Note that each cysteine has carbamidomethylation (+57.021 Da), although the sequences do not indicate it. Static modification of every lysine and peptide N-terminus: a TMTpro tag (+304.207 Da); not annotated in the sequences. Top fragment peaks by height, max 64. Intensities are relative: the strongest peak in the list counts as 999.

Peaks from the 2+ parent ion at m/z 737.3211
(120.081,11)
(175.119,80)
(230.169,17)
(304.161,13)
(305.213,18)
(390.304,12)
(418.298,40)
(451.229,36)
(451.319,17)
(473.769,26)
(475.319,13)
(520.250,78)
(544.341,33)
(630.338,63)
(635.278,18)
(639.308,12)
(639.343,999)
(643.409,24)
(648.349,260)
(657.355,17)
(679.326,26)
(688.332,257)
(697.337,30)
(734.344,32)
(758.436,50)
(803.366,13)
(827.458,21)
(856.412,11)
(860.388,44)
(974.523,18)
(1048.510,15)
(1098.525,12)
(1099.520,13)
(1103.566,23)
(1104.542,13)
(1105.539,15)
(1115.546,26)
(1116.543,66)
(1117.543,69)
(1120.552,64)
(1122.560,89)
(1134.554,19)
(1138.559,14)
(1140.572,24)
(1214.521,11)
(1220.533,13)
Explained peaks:
  175.119 y1 +R
  304.161 y2 +E
  451.229 y3 +F
  418.298 b1 +L
  475.319 b2 +G
  856.412 b5 +S(ph)VD
  520.250 y4-H3PO4
  635.278 y5-H3PO4
  734.344 y6-H3PO4
  544.341 b3-H3PO4
  643.409 b4-H3PO4
  758.436 b5-H3PO4
  390.304 a1
  688.332 p-H3PO4++
  120.081 immonium F
  305.213 whole tag
What it could be: {"LGS(ph)VDS(ph)FER": "99%"}
Elemental formula: C51[13C]7H95N13[15N]2O25P2 | Calculated monoisotopic mass: 1472.6274 Da | Cleavages seen: 6 of 8 | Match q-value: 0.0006 | Protein's organism: Homo sapiens

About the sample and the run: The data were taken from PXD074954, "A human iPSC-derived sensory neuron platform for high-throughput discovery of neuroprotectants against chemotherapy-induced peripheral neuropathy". The sample was obtained from Homo sapiens. Sample conditions: run type: fraction series; extract: Fe-NTA phosphopeptide enrichment; fraction: 7. Protease for the digest: trypsin. Peptides were fragmented with HCD and the spectra were recorded on Orbitrap Ascend.